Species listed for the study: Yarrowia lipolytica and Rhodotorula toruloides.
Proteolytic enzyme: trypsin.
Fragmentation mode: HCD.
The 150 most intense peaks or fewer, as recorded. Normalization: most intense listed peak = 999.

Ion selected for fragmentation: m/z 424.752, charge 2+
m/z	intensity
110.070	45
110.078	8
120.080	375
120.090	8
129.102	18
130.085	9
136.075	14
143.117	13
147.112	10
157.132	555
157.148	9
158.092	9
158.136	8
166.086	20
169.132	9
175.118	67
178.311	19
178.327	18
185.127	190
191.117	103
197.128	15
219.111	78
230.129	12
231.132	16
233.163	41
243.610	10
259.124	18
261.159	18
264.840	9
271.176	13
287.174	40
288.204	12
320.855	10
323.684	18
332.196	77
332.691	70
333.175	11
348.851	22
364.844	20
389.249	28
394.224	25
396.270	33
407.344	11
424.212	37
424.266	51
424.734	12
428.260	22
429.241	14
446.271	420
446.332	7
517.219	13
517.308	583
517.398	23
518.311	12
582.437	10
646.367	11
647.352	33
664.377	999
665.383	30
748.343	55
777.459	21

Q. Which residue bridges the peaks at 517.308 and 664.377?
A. Gap: 147.069 | Match: phenylalanine (F) | Residue mass: 147.068

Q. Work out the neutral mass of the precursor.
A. Taking the proton mass 1.00728 off the m/z and then multiplying by 2 gives 847.489 Da.

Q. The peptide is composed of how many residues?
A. Length: 8 residues.

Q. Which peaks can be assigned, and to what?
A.
120.080,immonium F
157.132,a2
158.092,y1-NH3
158.136,a2 M+1
175.118,y1
185.127,b2
191.117,FA-CO internal
219.111,FA internal
233.163,LF-CO internal
261.159,LF internal
271.176,y2-NH3
288.204,y2
323.684,y6-H2O(2+)
332.196,b3
332.691,y6(2+)
389.249,y3
428.260,y4-H2O
429.241,y4-NH3
446.271,y4
517.308,y5
518.311,y5 M+1
646.367,y6-H2O
647.352,y6-NH3
664.377,y6
665.383,y6 M+1
777.459,y7

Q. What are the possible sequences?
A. ALFAGTLR [99%]

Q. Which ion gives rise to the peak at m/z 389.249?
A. For m/z 389.249, the assignment is y3: the last 3 residues (TLR), charge 1+.

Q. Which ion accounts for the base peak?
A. m/z 664.377 is labelled y6, which refers to the last 6 residues (FAGTLR), charge 1+.

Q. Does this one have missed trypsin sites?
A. None.